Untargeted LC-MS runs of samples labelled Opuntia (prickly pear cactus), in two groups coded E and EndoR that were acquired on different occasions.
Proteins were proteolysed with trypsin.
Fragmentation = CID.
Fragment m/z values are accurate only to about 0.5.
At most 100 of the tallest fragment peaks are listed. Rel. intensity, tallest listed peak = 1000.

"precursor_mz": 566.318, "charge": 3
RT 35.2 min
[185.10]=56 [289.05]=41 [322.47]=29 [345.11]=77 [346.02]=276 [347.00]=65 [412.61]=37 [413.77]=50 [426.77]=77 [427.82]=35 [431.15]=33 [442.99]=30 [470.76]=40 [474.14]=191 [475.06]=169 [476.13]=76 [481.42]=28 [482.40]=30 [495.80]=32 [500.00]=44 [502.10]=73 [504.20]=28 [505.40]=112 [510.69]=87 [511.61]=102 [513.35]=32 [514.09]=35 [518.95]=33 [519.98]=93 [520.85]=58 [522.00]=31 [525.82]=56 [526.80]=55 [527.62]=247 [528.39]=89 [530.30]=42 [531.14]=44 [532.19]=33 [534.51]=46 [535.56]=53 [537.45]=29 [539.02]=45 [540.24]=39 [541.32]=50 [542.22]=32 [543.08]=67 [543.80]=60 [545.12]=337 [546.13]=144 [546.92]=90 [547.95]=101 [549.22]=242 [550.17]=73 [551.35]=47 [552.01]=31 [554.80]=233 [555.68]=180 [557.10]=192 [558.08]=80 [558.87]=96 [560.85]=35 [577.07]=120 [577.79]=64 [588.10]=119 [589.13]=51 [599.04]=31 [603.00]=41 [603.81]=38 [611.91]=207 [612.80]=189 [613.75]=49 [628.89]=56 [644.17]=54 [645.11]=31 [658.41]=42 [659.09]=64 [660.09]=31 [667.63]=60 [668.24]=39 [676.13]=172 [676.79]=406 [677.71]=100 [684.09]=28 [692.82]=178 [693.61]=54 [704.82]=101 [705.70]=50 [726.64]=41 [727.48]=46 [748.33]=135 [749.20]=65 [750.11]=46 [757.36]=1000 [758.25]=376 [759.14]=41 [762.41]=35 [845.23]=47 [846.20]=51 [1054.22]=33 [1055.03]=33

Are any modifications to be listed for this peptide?
No, none to report.

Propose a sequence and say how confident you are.
KALTNQPVSVAIEGGGR
Chance of being right: 99%
Lower-ranked matches: n/a

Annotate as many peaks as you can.
289.05 y3, 346.02 y4, 588.10 y6, 845.23 y9, 692.82 y14++, 519.98 b10++, 611.91 b12++, 676.79 b13++, 704.82 b14++, 510.69 b10-H2O++, 589.13 y6 M+1

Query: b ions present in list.
b10, b12, b13 and b14.

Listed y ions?
y3, y4, y6, y9 and y14.